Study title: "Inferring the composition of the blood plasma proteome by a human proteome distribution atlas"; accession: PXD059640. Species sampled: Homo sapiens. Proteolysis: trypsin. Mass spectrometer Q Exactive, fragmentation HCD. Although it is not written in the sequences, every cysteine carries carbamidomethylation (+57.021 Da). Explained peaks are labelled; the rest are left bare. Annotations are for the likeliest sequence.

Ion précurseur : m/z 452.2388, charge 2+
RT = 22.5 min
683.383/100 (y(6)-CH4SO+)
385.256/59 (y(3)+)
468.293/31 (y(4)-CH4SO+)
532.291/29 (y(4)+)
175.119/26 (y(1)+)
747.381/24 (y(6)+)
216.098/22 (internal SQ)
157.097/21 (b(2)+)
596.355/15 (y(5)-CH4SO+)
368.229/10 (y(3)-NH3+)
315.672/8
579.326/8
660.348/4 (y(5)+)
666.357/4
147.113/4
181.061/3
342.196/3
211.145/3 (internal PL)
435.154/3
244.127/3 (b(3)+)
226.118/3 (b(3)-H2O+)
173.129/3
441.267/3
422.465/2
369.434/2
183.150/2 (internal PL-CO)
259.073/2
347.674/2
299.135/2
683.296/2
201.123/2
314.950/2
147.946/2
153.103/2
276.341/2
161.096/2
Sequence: GVSQM(ox)PLR
Certainty: high, 99%
PTMs: oxidation on M5
Chemical formula: C37H66N12O12S
Calculated monoisotopic mass: 902.4644 Da
Mass error: -1.5 ppm
Backbone bonds with an ion: 5 of 7
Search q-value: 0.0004
From protein: Bifunctional purine biosynthesis protein ATIC (ATIC, P31939)
Protein positions: 200-207
Taxon: Homo sapiens
Neutral mass: 902.463 Da
Residues whose order the peaks leave open: G1-V2, P6-L7